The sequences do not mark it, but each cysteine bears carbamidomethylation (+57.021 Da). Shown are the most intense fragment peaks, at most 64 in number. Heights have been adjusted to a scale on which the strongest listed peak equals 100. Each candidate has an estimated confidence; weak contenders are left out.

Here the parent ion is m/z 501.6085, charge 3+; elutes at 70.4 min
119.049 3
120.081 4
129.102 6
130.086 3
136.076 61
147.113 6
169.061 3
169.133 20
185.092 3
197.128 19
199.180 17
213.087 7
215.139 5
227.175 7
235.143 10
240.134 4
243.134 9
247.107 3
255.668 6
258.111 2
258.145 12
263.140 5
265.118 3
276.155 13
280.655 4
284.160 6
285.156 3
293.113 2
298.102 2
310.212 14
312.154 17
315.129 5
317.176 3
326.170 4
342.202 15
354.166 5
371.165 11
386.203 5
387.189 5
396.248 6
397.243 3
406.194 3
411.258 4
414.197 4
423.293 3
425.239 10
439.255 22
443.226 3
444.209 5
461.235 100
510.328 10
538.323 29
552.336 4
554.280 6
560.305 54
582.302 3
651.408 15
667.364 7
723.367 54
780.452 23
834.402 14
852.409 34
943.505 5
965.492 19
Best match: LLDPVLEYVGQEK (prob. 99%)
Molecular formula: C69H111N15O22 | Intensity explained: 89% | Cleavages seen: 10 of 12 | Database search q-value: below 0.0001 | From protein: Hamartin (SMACR_00891, A0A8S8ZN76) | Taxon: Sordaria macrospora
Peak labels:
129.102,y(1)-18
130.086,y(1)-17
136.076,immonium Y
147.113,y(1)
169.133,internal-PV-28
185.092,internal-DP-28
197.128,internal-PV
199.180,a(2)
213.087,internal-DP
215.139,internal-LE-28
227.175,b(2)
235.143,internal-YV-28
243.134,internal-LE
258.145,y(2)-18
263.140,internal-YV
265.118,internal-EY-28
276.155,y(2)
280.655,y(5)(2+)
285.156,internal-VGQ
293.113,internal-EY
310.212,internal-PVL
312.154,internal-DPV
315.129,internal-GQE
326.170,internal-LDP
342.202,b(3)
386.203,y(3)-18
387.189,y(3)-17
406.194,internal-LEY
411.258,a(4)
414.197,internal-VGQE
425.239,internal-LDPV
439.255,b(4)
443.226,y(4)-18
444.209,y(4)-17
461.235,y(4)
510.328,a(5)
538.323,b(5)
560.305,y(5)
651.408,b(6)
723.367,y(6)
780.452,b(7)
834.402,y(7)-18
852.409,y(7)
943.505,b(8)
965.492,y(8)

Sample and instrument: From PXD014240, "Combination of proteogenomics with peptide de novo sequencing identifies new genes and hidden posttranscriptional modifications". The sample analysed here came from Sordaria macrospora. The digestion used trypsin.